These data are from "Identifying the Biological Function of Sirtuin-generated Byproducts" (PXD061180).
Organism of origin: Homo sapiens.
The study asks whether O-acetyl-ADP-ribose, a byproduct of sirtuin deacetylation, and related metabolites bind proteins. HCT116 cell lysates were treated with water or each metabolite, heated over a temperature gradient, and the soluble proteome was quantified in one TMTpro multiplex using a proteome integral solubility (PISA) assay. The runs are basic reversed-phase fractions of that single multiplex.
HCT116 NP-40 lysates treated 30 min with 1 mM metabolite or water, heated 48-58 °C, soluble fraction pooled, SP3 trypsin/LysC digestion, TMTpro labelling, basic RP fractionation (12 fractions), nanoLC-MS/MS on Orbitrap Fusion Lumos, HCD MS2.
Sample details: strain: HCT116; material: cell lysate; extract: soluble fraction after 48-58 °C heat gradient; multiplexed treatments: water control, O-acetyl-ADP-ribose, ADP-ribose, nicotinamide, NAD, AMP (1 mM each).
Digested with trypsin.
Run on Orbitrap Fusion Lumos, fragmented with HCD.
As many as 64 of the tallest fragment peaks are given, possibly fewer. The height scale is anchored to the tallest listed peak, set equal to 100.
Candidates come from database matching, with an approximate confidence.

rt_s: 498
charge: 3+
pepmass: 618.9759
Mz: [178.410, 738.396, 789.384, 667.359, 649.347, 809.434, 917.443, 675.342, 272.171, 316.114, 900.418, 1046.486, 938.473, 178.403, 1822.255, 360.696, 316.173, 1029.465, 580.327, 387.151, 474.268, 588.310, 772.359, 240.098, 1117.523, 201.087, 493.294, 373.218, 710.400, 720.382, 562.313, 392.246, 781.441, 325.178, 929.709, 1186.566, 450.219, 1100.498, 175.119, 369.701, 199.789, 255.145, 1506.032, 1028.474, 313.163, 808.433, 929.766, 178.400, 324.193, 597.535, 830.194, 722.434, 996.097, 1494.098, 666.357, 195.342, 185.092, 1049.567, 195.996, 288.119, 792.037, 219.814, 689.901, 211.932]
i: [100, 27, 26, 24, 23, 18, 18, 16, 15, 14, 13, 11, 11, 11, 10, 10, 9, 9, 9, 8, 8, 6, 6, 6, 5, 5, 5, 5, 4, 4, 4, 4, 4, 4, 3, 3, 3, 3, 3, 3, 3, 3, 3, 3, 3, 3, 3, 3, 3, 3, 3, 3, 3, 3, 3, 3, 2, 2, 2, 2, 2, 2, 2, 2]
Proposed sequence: [TMTpro]-STSSAAEQNSNTTPR (confident)
Modified residues: a TMTpro tag on the N-terminus
Molecular formula: C67[13C]7H124N22[15N]2O31
Mass error: +1.0 ppm
Bond coverage: 14 of 14
Precursor neutral mass: 1853.906 Da
Specificity: one end was not made by the enzyme
Stretches of unproven order: none
Fragment annotation: 175.119 -> y1+, 201.087 -> AE internal, 255.145 -> y2-NH3+, 272.171 -> y2+, 373.218 -> y3+, 392.246 -> b1+, 450.219 -> y8-H2O++, 474.268 -> y4+, 493.294 -> b2+, 562.313 -> b3-H2O+, 580.327 -> b3+, 588.310 -> y5+, 649.347 -> b4-H2O+, 667.359 -> b4+, 675.342 -> y6+, 710.400 -> a5+, 720.382 -> b5-H2O+, 738.396 -> b5+, 772.359 -> y7-NH3+, 781.441 -> a6+, 789.384 -> y7+, 809.434 -> b6+, 900.418 -> y8-NH3+, 917.443 -> y8+, 938.473 -> b7+, 1028.474 -> y9-H2O+, 1029.465 -> y9-NH3+, 1046.486 -> y9+, 1100.498 -> y10-NH3+, 1117.523 -> y10+